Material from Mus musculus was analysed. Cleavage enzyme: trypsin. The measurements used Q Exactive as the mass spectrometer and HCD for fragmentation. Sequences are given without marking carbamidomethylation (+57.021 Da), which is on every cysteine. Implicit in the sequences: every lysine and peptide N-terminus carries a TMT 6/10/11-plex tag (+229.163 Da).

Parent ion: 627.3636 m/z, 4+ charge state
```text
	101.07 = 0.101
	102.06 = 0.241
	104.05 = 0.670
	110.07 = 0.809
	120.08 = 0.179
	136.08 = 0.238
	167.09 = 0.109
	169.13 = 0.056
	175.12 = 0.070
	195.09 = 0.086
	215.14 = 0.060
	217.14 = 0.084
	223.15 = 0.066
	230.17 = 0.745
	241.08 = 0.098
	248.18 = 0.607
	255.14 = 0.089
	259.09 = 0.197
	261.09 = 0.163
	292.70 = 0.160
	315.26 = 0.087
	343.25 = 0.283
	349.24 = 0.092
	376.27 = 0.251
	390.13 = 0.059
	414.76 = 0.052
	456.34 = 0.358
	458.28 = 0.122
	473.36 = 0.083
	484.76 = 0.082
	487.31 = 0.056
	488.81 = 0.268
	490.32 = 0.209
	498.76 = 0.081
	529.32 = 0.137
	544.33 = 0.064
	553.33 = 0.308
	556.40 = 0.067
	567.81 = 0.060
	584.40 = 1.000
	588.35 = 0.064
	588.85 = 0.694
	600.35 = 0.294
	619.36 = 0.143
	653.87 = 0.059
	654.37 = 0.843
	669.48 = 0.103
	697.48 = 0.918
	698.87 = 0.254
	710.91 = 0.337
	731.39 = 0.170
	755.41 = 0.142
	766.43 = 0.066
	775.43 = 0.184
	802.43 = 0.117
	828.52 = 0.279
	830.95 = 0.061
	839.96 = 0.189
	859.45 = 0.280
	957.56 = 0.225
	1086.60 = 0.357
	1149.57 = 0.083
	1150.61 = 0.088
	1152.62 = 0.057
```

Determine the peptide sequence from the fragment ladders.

The precursor at m/z 627.3636 with charge 4+ has a neutral mass of 2505.425 Da.

y ladder from the C-terminus, baseline water + proton = 19.018:
y1 376.27: +357.25 = K(+229.16)
y2 490.32: +114.05 = N
y3 619.36: +129.04 = E
End of the y ladder to MH+: 1887.07 = a gap that this step does not resolve

b series, reading in from the N-terminus, initial value a proton (1.007):
b1 343.25: +342.24 = L/I with the terminal +229.16
b2 456.34: +113.09 = L/I
b3 584.40: +128.06 = Q
b4 697.48: +113.08 = L/I
b5 828.52: +131.04 = M
b6 957.56: +129.04 = E
b7 1086.60: +129.04 = E

Between the cleavages of b 1086.60 and y 619.36, by the precursor mass: 801.48 = a gap that this step does not resolve

So far the sequence reads LLQLMEE(801.48 Da)ENK, with masses in place of the unread parts. L = Leu or Ile.

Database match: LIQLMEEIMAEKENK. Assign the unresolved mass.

801.48 = IMAEK(+229.16) (calculated 801.462)
Its calculated mass is 2505.416 Da, and the precursor gives 2505.425.

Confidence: 90%
Fragment matches: b3 = 584.40 | b4 = 697.48 | y7++ = 654.37 | intact tag = 230.17 | y6++ = 588.85 | M immonium = 104.05 | b2 = 456.34 | b7 = 1086.60 | y8++ = 710.91 | y5++ = 553.33 | b1 = 343.25 | b5 = 828.52 | y4++ = 488.81 | y1 = 376.27 | E immonium = 102.06 | b6 = 957.56 | y2 = 490.32 | int. EE = 259.09 | y10++ = 839.96 | y9++ = 775.43 | int. ME = 261.09 | y3 = 619.36 | a4 = 669.48 | Q immonium = 101.07 | int. EE-H2O = 241.08 | a1 = 315.26 | a3 = 556.40 | y9-H2O++ = 766.43 | y5-H2O++ = 544.33 | y10-H2O++ = 830.95 | int. MEE = 390.13 | int. EK = 487.31